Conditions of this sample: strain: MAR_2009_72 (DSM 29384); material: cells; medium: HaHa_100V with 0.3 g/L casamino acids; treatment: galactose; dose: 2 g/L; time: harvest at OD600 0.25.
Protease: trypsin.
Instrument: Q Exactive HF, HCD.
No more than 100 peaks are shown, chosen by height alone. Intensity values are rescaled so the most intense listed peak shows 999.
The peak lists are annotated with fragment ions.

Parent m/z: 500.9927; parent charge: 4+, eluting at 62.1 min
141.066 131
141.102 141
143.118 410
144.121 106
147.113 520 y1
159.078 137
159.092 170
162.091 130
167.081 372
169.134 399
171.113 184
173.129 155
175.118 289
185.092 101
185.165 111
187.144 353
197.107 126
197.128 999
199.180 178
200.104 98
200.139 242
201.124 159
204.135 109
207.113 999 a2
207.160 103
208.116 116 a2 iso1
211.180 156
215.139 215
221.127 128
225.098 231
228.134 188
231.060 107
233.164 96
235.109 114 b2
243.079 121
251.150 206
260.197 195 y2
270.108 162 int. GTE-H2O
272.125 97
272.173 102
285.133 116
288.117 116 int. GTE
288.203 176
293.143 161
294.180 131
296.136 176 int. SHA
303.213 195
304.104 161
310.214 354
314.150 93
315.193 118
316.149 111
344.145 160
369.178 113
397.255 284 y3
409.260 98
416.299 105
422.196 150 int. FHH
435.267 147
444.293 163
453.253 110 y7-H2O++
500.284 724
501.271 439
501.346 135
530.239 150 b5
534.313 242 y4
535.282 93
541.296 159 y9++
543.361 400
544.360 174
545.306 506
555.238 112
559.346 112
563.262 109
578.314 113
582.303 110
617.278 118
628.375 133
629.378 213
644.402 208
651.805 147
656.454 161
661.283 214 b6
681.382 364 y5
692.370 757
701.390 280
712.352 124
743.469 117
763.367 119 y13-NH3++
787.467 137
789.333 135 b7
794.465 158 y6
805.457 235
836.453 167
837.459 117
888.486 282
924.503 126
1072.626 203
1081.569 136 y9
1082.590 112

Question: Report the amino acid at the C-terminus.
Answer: That is lysine (K).

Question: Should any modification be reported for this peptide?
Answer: No, there is none to report.

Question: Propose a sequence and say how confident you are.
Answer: SFSHAMQMGTEIFHHLK
Conf.: 99%
Other possibilities: n/a

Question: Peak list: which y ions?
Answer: y1, y2, y3, y4, y5, y6 and y9.

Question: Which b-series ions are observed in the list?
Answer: b2, b5, b6 and b7.

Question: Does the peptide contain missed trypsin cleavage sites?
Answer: None present.